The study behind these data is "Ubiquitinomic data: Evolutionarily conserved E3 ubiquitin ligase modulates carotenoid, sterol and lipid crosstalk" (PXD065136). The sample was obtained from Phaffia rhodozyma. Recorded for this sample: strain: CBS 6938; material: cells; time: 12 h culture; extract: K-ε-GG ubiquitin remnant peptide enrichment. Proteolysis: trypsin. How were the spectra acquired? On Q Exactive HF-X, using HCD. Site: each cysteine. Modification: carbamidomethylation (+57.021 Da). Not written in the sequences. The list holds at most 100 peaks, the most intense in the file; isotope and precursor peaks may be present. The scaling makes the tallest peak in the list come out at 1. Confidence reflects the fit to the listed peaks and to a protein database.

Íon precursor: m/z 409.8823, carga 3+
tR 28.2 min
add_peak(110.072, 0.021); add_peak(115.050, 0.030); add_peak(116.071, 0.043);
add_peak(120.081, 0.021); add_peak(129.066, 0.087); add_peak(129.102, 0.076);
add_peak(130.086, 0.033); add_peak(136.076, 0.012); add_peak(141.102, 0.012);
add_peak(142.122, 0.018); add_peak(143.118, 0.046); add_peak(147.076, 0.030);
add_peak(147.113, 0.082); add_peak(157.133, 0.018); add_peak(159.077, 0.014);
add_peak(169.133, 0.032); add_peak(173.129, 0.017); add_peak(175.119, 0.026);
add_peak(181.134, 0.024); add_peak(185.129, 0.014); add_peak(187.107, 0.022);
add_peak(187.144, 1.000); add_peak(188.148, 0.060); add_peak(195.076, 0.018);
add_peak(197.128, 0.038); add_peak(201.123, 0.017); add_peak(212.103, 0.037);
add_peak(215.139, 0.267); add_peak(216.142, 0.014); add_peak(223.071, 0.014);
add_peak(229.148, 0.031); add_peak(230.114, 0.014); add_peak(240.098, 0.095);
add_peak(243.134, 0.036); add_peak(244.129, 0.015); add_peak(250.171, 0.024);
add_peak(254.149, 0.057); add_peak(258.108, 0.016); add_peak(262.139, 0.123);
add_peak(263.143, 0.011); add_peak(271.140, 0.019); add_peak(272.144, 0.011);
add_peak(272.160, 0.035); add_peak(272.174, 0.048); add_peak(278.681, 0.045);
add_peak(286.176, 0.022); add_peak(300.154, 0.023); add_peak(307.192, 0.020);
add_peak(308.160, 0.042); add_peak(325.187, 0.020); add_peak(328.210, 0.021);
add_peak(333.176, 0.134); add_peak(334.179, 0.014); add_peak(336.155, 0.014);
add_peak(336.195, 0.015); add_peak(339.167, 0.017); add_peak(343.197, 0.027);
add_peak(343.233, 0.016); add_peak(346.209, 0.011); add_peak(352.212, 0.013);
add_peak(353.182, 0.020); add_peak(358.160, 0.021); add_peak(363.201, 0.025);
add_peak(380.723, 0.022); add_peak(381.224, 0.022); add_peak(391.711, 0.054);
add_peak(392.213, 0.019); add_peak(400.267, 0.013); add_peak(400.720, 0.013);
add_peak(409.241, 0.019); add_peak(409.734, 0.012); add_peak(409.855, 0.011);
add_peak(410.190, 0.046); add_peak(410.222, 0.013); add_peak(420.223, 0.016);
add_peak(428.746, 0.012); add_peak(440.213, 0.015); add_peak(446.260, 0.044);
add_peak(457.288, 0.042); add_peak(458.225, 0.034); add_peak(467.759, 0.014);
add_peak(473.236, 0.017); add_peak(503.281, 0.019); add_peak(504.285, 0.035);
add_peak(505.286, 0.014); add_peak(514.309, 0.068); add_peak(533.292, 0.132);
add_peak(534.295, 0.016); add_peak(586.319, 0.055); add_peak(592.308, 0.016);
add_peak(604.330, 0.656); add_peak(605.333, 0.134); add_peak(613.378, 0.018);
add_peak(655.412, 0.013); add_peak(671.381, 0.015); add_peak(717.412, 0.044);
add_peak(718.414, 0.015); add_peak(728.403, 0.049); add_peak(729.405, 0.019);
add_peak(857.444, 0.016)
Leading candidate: EQLEDVK(+114.04)RP
Match confidence: 90%
PTMs: a diglycine remnant of ubiquitin on K7; Chemical formula: C51H86N16O19; Theoretical neutral mass: 1226.6255 Da; Intensity explained: 9%; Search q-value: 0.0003; Protein: Uncharacterized protein (A0A0F7SGU8); Residues: 230-238; Protein's organism: Phaffia rhodozyma; Measured neutral mass: 1226.625 Da; Residues the ladder does not order: E1-Q2
Interpreted peaks:
240.098	b2-H2O
514.309	y3
728.403	y5
272.174	y2
116.071	y1
343.197	a3
353.182	b3-H2O
307.192	y4^2+
729.405	y5 iso1
613.378	y4
857.444	y6
420.223	y6-H2O^2+
258.108	b2
230.114	a2